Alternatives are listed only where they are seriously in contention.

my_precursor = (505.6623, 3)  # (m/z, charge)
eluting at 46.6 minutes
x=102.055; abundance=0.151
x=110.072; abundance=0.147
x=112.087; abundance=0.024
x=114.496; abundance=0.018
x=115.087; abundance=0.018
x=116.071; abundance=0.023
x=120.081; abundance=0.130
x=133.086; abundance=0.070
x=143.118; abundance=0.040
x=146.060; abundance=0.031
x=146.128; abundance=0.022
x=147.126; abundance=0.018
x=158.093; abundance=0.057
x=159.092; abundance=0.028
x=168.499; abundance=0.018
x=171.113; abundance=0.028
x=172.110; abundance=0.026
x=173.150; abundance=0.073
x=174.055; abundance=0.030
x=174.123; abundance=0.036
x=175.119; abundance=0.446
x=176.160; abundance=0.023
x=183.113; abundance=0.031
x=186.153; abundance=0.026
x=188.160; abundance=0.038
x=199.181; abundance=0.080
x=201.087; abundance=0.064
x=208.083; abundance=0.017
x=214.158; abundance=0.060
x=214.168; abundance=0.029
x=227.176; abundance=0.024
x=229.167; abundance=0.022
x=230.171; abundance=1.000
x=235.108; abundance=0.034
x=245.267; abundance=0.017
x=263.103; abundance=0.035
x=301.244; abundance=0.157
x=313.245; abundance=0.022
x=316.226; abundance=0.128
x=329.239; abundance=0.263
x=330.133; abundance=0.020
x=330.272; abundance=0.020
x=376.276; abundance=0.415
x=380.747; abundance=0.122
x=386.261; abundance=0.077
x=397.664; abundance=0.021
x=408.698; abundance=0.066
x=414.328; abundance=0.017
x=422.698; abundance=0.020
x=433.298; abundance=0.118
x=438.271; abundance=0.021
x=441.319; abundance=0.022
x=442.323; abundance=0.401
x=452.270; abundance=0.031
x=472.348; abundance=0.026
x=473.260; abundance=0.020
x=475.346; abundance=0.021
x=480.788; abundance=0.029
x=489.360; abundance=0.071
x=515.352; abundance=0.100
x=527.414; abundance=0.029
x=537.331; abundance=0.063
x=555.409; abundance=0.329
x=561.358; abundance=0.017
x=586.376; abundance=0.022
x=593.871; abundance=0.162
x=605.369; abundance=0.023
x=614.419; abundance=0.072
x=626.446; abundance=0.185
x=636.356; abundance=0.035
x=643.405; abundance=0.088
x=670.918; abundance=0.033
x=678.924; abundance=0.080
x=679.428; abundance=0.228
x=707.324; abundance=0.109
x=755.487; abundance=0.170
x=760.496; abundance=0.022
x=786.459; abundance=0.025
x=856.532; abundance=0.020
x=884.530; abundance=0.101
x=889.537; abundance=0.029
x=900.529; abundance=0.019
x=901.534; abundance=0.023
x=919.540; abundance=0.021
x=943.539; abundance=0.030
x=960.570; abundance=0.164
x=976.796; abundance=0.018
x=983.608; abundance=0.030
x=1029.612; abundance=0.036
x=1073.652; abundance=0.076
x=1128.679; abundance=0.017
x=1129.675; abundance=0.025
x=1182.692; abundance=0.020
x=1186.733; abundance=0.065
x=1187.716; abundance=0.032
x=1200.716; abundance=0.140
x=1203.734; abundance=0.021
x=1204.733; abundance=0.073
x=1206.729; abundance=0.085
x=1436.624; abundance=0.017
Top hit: [TMT6plex]-VLIAEEVK[TMT6plex]R
Probability correct: 0.99
Other possibilities: nothing close
Modified residues: a TMT 6/10/11-plex tag on the N-terminus and a TMT 6/10/11-plex tag on K8 | Formula: C63[13C]8H125N15[15N]2O18 | Theoretical neutral mass: 1513.9598 Da | Precursor mass error: +3.5 ppm | Bonds covered: 8 of 8 | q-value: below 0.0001 | Taxon: Mus musculus | Measured neutral mass: 1513.965 Da | Order not fixed by the main ion series: none
Ions assigned:
Imm-E 102.055
Imm-R-17 112.087
y1-17 158.093
y1 175.119
internal-LI-28 199.181
internal-AE 201.087
internal-LI 227.176
whole tag 230.171
a1 301.244
y3(2+) 316.226
b1 329.239
internal-AEE 330.133
y4(2+) 380.747
a2 414.328
b2 442.323
y6(2+) 480.788
y2-17 515.352
a3 527.414
y7(2+) 537.331
b3 555.409
internal-EVK[TMT6plex] 586.376
y8(2+) 593.871
y3-17 614.419
b4 626.446
b5 755.487
y4 760.496
a6 856.532
b6 884.530
y5 889.537
y6-17 943.539
y6 960.570
b7 983.608
y7 1073.652
y8 1186.733

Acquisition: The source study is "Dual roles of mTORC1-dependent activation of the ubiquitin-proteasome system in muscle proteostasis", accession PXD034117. The sample was taken from Mus musculus. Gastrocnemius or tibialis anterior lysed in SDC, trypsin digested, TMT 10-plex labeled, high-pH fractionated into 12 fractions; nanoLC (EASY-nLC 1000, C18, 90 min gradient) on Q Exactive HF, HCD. Sample conditions: material: skeletal muscle. The sample was digested using trypsin. Instrument for these spectra: Q Exactive HF.